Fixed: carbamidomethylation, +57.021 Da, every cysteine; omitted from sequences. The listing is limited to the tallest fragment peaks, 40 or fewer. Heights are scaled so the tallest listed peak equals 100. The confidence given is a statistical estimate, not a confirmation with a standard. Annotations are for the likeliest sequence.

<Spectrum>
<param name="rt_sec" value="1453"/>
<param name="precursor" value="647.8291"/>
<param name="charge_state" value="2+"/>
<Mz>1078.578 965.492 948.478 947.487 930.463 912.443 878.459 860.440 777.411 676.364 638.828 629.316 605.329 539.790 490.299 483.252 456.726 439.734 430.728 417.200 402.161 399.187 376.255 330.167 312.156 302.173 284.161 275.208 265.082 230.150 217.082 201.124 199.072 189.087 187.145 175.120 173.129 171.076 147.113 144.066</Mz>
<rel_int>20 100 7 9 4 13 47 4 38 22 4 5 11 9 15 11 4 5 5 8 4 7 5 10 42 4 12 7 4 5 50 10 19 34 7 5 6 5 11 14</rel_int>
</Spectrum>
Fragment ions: 147.113: y1 | 173.129: int(LS-CO) | 189.087: a2 | 199.072: b2-H2O | 201.124: int(LS) | 217.082: b2 | 230.150: int(TK) | 275.208: y2 | 302.173: a3 | 312.156: b3-H2O | 330.167: b3 | 376.255: y3 | 399.187: b4-H2O | 402.161: int(TADN) | 417.200: b4 | 430.728: y8-H2O 2+ | 439.734: y8 2+ | 483.252: y9 2+ | 490.299: y4 | 539.790: y10 2+ | 605.329: y5 | 638.828: precursor-H2O 2+ | 676.364: y6 | 777.411: y7 | 878.459: y8 | 947.487: y9-H2O | 965.492: y9 | 1078.578: y10
Peptide candidates: {"DTLSTTADNTKK": 0.99}
Elemental formula: C52H91N15O23
Monoisotopic mass: 1293.6412 Da
Error: +1.9 ppm
Matched intensity: 86%
Backbone bonds with an ion: 10 of 11
Measured neutral mass: 1293.644 Da
Order not shown by the fragments: D1-T2

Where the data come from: The origin of the sample is Bombyx mori. The peptides result from digestion with trypsin. Acquisition: HCD on Orbitrap Exploris 480.